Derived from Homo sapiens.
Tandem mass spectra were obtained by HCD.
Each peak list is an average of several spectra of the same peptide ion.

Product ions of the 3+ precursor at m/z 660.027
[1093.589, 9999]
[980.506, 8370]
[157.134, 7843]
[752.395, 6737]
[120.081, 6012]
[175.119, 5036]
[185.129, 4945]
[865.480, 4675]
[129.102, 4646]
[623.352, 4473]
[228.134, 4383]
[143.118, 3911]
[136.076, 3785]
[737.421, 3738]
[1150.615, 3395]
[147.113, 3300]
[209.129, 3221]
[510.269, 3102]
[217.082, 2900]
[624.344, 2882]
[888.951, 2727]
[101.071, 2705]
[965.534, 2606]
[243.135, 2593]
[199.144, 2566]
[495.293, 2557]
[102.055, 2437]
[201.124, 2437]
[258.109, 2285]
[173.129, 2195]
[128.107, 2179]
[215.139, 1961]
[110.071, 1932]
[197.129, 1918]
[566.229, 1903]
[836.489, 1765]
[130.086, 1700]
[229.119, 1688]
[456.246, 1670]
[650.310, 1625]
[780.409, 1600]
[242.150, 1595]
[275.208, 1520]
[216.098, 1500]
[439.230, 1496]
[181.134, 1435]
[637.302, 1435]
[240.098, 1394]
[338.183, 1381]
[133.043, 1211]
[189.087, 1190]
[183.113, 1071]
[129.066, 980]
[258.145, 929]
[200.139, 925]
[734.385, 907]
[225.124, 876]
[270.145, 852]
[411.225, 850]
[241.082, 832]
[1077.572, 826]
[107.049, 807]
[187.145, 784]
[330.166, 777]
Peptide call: DLLNVKMALDIEIATYR, probability 0.99
Chemical formula: C88H148N22O27S; Theoretical neutral mass: 1977.0605 Da; Explained intensity: 35%; Cleavages seen: 11 of 16; Protein: Vimentin (VIM, P08670); Protein positions: 385-401; Taxon: Homo sapiens
What each peak is:
m/z 1093.589: y9
m/z 980.506: y8
m/z 752.395: y6
m/z 175.119: y1
m/z 865.480: y7
m/z 623.352: y5
m/z 136.076: Imm-Y
m/z 510.269: y4
m/z 102.055: Imm-E
m/z 201.124: a2
m/z 229.119: b2
m/z 456.246: b4
m/z 439.230: y3
m/z 338.183: y2
m/z 734.385: y6-H2O